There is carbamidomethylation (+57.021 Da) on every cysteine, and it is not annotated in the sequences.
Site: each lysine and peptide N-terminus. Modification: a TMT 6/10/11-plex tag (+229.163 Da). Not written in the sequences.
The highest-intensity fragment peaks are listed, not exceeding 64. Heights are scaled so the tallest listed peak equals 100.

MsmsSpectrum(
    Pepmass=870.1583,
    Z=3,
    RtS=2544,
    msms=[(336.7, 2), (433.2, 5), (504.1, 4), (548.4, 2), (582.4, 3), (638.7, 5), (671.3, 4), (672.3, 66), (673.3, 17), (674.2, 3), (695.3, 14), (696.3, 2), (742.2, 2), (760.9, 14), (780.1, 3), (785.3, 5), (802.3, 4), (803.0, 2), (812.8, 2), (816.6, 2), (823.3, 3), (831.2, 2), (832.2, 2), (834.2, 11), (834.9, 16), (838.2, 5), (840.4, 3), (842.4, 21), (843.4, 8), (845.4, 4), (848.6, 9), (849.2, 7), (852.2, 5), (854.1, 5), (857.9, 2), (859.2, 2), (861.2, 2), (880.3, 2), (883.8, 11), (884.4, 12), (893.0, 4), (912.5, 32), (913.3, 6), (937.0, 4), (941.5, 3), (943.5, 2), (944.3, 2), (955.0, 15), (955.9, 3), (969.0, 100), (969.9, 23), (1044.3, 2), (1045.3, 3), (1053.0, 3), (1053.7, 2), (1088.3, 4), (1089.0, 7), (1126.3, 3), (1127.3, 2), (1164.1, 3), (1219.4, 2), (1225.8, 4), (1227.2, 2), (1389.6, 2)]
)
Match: SKAECEILMM[Oxidation]VGLPAAGK
Confidence: good
Modifications: oxidation on M10
Molecular formula: C105[13C]12H201N24[15N]3O32S3
Calculated monoisotopic mass: 2607.4407 Da
Bonds covered: 9 of 17
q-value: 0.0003
Order taken from the database: S1-I7, P14-A15, G17-K18
Peak identities: 336.7 (y5 2+); 433.2 (y2); 504.1 (y3); 638.7 (b7 2+); 672.3 (y5); 673.3 (y5 M+1); 695.3 (b8 2+); 760.9 (b9 2+); 785.3 (y6); 834.9 (b10 2+); 842.4 (y7); 843.4 (y7 M+1); 884.4 (b11 2+); 912.5 (b12 2+); 941.5 (y8); 969.0 (b13 2+); 1053.0 (b15 2+); 1389.6 (b8)

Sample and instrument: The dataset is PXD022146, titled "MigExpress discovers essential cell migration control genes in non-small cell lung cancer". Sample source (organism): Homo sapiens. Protein cleavage by trypsin. Fragment spectra were generated by CID and measured on Orbitrap Fusion Lumos. Fragment m/z values are accurate only to about 0.5.